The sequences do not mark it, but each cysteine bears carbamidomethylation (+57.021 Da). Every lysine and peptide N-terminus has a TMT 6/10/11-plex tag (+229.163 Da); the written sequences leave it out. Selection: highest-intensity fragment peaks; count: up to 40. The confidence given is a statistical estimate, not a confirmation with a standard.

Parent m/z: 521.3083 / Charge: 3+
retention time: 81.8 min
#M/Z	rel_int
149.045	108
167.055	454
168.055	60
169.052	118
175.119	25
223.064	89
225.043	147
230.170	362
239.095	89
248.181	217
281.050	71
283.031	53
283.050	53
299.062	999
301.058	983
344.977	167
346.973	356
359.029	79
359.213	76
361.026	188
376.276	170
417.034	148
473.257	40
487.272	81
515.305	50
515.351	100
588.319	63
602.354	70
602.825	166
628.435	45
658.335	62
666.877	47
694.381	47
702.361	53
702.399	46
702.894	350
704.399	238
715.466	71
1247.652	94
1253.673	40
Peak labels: 230.170 -> cleaved tag, 359.213 -> b1, 376.276 -> y1, 487.272 -> b2, 515.305 -> prec-18^3, 515.351 -> y2-17, 588.319 -> b3, 602.354 -> y8^2, 628.435 -> y3-17, 702.361 -> b4, 715.466 -> y4-17
Proposed peptides: {"EQTNQSLRK": 0.90}
Molecular formula: C60[13C]8H118N18[15N]2O21; Precursor error: +2.6 ppm; Matched intensity: 17%; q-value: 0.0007; Taxon: Homo sapiens; Neutral mass: 1560.903 Da

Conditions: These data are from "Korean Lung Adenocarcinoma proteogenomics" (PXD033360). Species of origin: Homo sapiens. Experimental condition: material: lung tissue; clinical group: never-smoker lung adenocarcinoma without EGFR or ALK alteration; extract: tryptic peptides, high-pH reversed-phase fraction, global proteome; fraction: 13. enzyme=trypsin. These are HCD spectra acquired on Q Exactive.